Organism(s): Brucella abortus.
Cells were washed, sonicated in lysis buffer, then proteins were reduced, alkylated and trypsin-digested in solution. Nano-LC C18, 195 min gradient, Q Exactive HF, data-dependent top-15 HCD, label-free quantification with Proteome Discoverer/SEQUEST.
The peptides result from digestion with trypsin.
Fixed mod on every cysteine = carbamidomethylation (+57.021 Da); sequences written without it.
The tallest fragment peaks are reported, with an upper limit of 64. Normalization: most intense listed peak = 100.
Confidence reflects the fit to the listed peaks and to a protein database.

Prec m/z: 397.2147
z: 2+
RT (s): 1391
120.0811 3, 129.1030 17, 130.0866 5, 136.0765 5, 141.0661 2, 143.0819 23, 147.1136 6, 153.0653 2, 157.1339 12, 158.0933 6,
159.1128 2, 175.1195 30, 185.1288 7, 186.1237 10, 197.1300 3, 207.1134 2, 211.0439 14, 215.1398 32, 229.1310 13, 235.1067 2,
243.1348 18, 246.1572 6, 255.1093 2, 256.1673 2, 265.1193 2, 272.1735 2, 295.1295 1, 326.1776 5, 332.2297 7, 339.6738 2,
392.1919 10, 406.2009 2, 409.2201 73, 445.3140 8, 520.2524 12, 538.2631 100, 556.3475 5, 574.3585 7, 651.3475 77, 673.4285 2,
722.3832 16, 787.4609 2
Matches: {"AALEYAR": 0.99}
Formula: C35H56N10O11
Precursor mass error: +2.3 ppm
Share of listed intensity explained: 72%
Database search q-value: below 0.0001
Order not shown by the fragments: none
Peak assignments:
  136.0765 Y immonium
  143.0819 b2
  157.1339 int. AL-CO
  158.0933 y1-NH3
  175.1195 y1
  185.1288 int. AL
  207.1134 int. YA-CO
  229.1310 y2-NH3
  235.1067 int. YA
  246.1572 y2
  256.1673 b3
  326.1776 y5 2+
  392.1919 y3-NH3
  406.2009 int. LEY
  409.2201 y3
  520.2524 y4-H2O
  538.2631 y4
  651.3475 y5
  722.3832 y6
Probably mixed in: LEGTNVELGKK, charge 3, m/z 396.56; its peaks: y1 147.1136, b2 243.1348, y3 332.2297, y4 445.3140, y5 574.3585, y6 673.4285